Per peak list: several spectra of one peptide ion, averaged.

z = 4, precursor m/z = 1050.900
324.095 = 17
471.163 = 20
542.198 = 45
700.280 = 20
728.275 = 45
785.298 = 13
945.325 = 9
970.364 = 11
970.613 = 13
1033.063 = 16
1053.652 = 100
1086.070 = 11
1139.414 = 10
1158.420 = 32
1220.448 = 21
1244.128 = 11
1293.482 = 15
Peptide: YC(cam)FAWGC(cam)C(cam)PLEGATC(cam)C(cam)DDHYSC(cam)C(cam)PHDYPIC(cam)NVR
Assignment confidence: 60%
Fragment matches: 728.275 is b5; 542.198 is b4; 1158.420 is y28 3+; 1220.448 is y29 3+; 700.280 is a5; 471.163 is b3; 324.095 is b2; 785.298 is b6; 1244.128 is y30 3+; 1086.070 is y26 3+; 1139.414 is y27 3+; 945.325 is b7

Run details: Organism(s): Zea mays. Fragmentation = CID.